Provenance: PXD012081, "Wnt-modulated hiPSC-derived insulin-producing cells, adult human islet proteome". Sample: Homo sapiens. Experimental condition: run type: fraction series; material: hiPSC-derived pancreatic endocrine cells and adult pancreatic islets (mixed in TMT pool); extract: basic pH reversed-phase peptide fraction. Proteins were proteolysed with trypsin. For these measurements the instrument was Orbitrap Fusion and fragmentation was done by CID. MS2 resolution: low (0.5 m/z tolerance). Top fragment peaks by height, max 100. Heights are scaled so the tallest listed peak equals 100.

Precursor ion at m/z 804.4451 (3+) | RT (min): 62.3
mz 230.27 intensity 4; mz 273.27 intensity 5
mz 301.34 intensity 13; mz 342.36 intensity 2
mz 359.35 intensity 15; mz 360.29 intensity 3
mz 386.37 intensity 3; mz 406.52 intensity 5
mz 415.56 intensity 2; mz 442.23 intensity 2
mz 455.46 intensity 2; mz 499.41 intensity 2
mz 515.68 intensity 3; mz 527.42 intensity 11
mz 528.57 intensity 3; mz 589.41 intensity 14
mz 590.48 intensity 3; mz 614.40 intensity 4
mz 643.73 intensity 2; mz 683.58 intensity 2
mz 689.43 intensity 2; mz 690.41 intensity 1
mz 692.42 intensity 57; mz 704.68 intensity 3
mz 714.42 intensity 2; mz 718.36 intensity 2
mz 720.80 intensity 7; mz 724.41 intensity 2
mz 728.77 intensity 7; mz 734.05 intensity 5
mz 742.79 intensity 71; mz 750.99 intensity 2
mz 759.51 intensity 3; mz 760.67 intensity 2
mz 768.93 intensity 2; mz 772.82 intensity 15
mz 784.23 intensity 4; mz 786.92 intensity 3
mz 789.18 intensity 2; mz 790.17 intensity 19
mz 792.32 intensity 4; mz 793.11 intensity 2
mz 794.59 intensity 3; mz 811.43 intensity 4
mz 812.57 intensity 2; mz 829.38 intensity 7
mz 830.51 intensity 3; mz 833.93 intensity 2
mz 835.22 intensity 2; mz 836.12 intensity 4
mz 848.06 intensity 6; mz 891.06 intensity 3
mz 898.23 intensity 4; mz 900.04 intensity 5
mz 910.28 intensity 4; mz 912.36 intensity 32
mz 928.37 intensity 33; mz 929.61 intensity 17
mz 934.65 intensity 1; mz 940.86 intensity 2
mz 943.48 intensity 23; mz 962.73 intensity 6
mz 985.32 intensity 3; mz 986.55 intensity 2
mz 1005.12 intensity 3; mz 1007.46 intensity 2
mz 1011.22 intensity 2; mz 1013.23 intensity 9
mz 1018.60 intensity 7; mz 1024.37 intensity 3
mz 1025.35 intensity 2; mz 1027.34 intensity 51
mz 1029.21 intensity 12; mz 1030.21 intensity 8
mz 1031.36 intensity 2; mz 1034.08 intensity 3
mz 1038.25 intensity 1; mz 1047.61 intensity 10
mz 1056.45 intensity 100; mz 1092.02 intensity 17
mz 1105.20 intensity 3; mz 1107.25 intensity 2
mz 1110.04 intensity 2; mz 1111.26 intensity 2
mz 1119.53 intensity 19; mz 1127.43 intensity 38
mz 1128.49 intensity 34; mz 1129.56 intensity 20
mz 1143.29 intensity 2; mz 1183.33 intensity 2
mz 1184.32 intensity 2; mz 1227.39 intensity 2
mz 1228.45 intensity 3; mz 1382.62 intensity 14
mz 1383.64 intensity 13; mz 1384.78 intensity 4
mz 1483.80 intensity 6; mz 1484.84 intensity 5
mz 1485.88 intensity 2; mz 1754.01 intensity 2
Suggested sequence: [+229.1629]-APESQSVTPK[+229.1629]PLETEPSR
Confidence: very strong
Modified residues: a TMT 6/10/11-plex tag on the N-terminus and a TMT 6/10/11-plex tag on K10
Calculated mass: 2410.3109 Da
Cleavages seen: 10 of 17
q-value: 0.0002
Measured neutral mass: 2410.313 Da
Order taken from the database: P2-E3, Q5-S6, V7-T8, P9-L12, P16-S17
Marked peaks: 359.35: y_3, 589.41: y_5, 718.36: y_6, 1382.62: y_10, 792.32: y_12++, 943.48: y_15++, 1056.45: y_17++, 704.68: y_17+++, 301.34: b_1, 527.42: b_3, 614.40: b_4, 829.38: b_6, 912.36: b_13++, 962.73: b_14++, 1027.34: b_15++, 1119.53: b_17++, 342.36: y_3-NH3, 811.43: b_6-H2O, 273.27: a_1, 742.79: y_11++ or b_10++, 928.37: y_8 or b_7, 360.29: y_3 iso1, 528.57: b_3 iso1, 590.48: y_5 iso1, 812.57: b_6-H2O iso1, 830.51: b_6 iso1, 1383.64: y_10 iso1